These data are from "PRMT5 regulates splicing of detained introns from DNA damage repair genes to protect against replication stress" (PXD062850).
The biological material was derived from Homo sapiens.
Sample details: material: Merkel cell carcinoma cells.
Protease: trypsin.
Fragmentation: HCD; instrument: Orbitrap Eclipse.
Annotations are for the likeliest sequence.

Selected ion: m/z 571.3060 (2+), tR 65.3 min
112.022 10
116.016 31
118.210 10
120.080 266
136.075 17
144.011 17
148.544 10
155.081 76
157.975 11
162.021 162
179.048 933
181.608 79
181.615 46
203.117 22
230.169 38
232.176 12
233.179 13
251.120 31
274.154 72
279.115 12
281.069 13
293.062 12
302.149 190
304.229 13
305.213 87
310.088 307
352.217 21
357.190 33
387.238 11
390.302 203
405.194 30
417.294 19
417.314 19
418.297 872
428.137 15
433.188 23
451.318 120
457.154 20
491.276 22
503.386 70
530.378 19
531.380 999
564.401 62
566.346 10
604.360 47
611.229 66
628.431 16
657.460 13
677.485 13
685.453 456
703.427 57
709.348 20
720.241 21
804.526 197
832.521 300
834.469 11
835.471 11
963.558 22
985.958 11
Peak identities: y1 +C[Carbamidomethyl] (179.048), y2 +M (310.088), y3 +F (457.154), y5 +PG (611.229), b1 +[TMTpro]-I (418.297), b2 +I (531.380), b3 +P (628.431), b4 +G (685.453), b5 +F (832.521), b6 +M (963.558), a1 (390.302), a2 (503.386), a4 (657.460), a5 (804.526), internal PG (155.081), internal FM-CO (251.120), internal FM (279.115), internal PGF (302.149), internal PGFM (433.188), imm F (120.080), whole tag (305.213)
Call: [TMTpro]-IIPGFMC[Carbamidomethyl]
Est. probability: 98%
Competing matches: nothing close
Modified residues: a TMTpro tag on the N-terminus and carbamidomethylation on C7 | Calculated monoisotopic mass: 1140.5996 Da | Mass error: -1.9 ppm | Matched intensity: 82%